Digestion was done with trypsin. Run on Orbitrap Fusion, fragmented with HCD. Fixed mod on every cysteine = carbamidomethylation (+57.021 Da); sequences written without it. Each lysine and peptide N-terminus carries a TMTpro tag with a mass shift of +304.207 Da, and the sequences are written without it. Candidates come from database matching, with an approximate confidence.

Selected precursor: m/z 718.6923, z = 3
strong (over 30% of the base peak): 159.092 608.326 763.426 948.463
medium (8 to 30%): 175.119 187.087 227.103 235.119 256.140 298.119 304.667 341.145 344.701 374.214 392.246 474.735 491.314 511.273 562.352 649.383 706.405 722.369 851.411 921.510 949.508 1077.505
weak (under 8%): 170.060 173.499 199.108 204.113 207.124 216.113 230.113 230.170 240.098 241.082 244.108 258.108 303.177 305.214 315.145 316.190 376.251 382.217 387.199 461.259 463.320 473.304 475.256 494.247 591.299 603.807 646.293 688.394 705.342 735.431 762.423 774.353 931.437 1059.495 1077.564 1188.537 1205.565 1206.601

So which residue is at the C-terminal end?
R (arginine).

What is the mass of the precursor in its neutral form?
2153.055 Da = 3 × (m/z − 1.00728).

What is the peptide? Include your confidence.
* SVASGGWQEPENPHAQR [99%]

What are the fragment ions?
159.092 imm. W, 175.119 y1, 199.108 internal-EP-CO, 207.124 internal-PH-CO, 216.113 internal-GW-CO, 227.103 internal-EP, 230.113 internal-QE-CO, 235.119 internal-PH, 240.098 internal-QE-H2O, 244.108 internal-GW, 256.140 y4++, 258.108 internal-QE, 303.177 y2, 304.667 y5++, 305.214 intact tag, 315.145 internal-WQ, 341.145 internal-PEN, 374.214 y3, 392.246 b1, 463.320 a2, 473.304 b2-H2O, 474.735 y8++, 491.314 b2, 494.247 y4-NH3, 511.273 y4, 562.352 b3, 591.299 y5-NH3, 608.326 y5, 646.293 internal-PENPHA, 649.383 b4, 688.394 b5-H2O, 705.342 y6-NH3, 706.405 b5, 722.369 y6, 735.431 a6, 763.426 b6, 851.411 y7, 921.510 a7, 931.437 y8-NH3, 948.463 y8, 949.508 b7, 1059.495 y9-H2O, 1077.505 y9, 1077.564 b8, 1188.537 y10-NH3, 1205.565 y10, 1206.601 b9

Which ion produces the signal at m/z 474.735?
The peak at m/z 474.735 is the ion y8++, which here means the last 8 residues (PENPHAQR), charge 2+.